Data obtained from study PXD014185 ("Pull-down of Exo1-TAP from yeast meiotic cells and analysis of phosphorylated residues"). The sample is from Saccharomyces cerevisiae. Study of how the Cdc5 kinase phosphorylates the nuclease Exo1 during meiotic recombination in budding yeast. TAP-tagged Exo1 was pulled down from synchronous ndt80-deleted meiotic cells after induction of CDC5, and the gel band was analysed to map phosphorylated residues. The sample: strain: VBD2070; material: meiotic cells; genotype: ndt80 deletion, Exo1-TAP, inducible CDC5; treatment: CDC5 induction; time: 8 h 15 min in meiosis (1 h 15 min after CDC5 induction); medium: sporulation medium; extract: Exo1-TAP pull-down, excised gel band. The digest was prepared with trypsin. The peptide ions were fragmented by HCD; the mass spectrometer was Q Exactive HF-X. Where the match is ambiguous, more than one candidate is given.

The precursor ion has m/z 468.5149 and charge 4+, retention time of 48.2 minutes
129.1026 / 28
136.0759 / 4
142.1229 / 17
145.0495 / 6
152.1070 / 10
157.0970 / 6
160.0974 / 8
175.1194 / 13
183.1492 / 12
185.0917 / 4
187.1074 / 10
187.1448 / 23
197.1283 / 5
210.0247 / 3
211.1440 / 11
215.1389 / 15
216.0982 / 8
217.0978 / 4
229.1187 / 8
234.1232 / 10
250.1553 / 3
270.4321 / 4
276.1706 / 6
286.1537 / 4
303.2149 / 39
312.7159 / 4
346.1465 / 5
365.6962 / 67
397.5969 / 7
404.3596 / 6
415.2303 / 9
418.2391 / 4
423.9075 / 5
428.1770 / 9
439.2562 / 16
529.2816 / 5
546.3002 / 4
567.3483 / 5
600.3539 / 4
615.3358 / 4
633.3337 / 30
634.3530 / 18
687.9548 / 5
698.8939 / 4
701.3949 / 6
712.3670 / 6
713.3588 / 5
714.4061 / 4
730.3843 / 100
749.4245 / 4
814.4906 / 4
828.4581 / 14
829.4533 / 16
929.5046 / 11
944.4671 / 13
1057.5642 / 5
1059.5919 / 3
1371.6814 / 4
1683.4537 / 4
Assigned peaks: 730.3843 is y6; 365.6962 is y6²⁺; 303.2149 is y2; 633.3337 is y5; 187.1448 is a2; 634.3530 is y11²⁺; 439.2562 is internal-PIID; 829.4533 is y7; 215.1389 is b2; 175.1194 is y1; 183.1492 is internal-PI-CO; 211.1440 is internal-PI; 415.2303 is y7²⁺; 428.1770 is internal-PSQD; 216.0982 is internal-TN; 229.1187 is internal-ID; 157.0970 is internal-PS-CO; 712.3670 is y6-H2O; 276.1706 is internal-FK; 701.3949 is b6; 197.1283 is b2-H2O; 1057.5642 is y9; 713.3588 is y6-NH3; 529.2816 is y9²⁺; 814.4906 is b7; 546.3002 is y4; 418.2391 is y3; 185.0917 is internal-PS
Candidate: LTNFKPIIDVPSQDKR, confident
Modified residues: none
Molecular formula: C84H139N23O25
Monoisotopic mass: 1870.0312 Da
Mass error: -0.4 ppm
Backbone bonds with an ion: 11 of 15
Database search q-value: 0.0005
Protein match: Protein RED1 (RED1, P14291)
Position in protein: 586-601
Protein's organism: Saccharomyces cerevisiae
Order not shown by the fragments: L1-T2, N3-K5, I8-D9